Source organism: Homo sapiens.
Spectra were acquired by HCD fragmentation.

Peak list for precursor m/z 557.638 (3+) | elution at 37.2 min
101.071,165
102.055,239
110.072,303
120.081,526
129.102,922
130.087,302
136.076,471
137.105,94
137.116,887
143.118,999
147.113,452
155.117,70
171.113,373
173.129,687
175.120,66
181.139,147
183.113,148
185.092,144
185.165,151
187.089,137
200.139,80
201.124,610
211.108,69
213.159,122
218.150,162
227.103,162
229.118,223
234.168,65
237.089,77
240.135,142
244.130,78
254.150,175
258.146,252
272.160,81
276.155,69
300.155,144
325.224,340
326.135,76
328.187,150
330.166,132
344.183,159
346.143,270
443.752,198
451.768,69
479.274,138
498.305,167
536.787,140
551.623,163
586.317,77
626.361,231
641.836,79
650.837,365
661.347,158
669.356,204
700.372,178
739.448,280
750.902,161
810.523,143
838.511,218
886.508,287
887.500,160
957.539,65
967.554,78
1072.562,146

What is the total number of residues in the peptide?
Residue count: 16.

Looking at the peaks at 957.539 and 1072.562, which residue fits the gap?
Here the gap is 115.023, a match for aspartate (D) with its residue mass of 115.027.

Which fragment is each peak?
imm Q 101.07 | imm E 102.06 | y1-H2O 129.10 | y1-NH3 130.09 | a2 143.12 | y1 147.11 | b2 171.11 | y2-H2O 200.14 | y2-NH3 201.12 | y2 218.15 | b3-H2O 254.15 | b3 272.16 | DLA internal 300.16 | VEV internal 328.19 | TVE internal 330.17 | y8 2+ 443.75 | y9 2+ 479.27 | y10 2+ 536.79 | prec-H2O 3+ 551.62 | y11 2+ 586.32 | y12-H2O 2+ 641.84 | y12 2+ 650.84 | y6 661.35 | PKSQDL internal 669.36 | y13 2+ 700.37 | y14 2+ 750.90 | y8 886.51 | y9 957.54 | y10 1072.56

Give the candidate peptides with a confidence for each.
GLTVEVDAPKSQDLAK
Match confidence: confident, 99%
Other possibilities: none close

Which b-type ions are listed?
b2 and b3.

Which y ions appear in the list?
y1, y2, y6, y8, y9, y10, y11, y12, y13 and y14.

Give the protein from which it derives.
Keratin, type I cytoskeletal 18 (KRT18, P05783), residues 232 to 247.